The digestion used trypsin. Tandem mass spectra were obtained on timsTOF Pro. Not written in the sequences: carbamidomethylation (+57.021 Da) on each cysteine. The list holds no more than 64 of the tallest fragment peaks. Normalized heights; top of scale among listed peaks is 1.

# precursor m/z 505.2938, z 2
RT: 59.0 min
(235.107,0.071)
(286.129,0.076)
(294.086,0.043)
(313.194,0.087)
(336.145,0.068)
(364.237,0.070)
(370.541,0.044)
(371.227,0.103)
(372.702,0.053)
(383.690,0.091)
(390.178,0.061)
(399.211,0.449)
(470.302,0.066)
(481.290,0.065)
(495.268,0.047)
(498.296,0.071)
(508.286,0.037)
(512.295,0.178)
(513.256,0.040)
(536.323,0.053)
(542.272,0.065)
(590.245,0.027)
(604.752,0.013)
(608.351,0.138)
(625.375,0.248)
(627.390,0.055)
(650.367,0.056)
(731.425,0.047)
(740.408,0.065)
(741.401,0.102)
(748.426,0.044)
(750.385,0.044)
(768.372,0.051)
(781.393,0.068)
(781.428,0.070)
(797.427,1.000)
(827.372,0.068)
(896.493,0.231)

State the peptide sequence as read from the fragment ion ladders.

The precursor at m/z 505.2938, charge 2+, has a neutral mass of 1008.573 Da.

The y series goes from the C-terminus, and its starting value is water plus a proton (19.018):
y? 399.211: +380.193 = a gap of unknown composition
y? 512.295: +113.084 = L/I
y? 625.375: +113.080 = L/I
y? 740.408: +115.033 = D
y? 797.427: +57.019 = G
y? 896.493: +99.066 = V
End of the y ladder to MH+: 113.09 = L/I

From a start of one proton (1.007), the b ions read from the N-terminal end:
b? 498.296: +497.289 = a gap of unknown composition
b? 748.426: +250.130 = a gap that fits H + L/I (order open)
Step from the final b ion to the whole peptide (MH+ - H2O): 243.14 = a gap that fits R + S (order open)

Joining the ladders at b 748.426 and y 399.211: 137.05 = H

The steps fix LVGDLLH{243.14}, where a mass stands for residues that they leave open. L stands for leucine or isoleucine, which have the same mass.

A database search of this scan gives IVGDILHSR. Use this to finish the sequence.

243.14: SR, 243.133 by calculation
The whole peptide comes to 1008.572 Da, against 1008.573 measured.

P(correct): 99%
Annotated peaks: 313.194 [y5++]; 364.237 [ILH internal]; 399.211 [y3]; 495.268 [y4-NH3]; 498.296 [b5]; 512.295 [y4]; 608.351 [y5-NH3]; 625.375 [y5]; 740.408 [y6]; 748.426 [b7]; 797.427 [y7]; 896.493 [y8]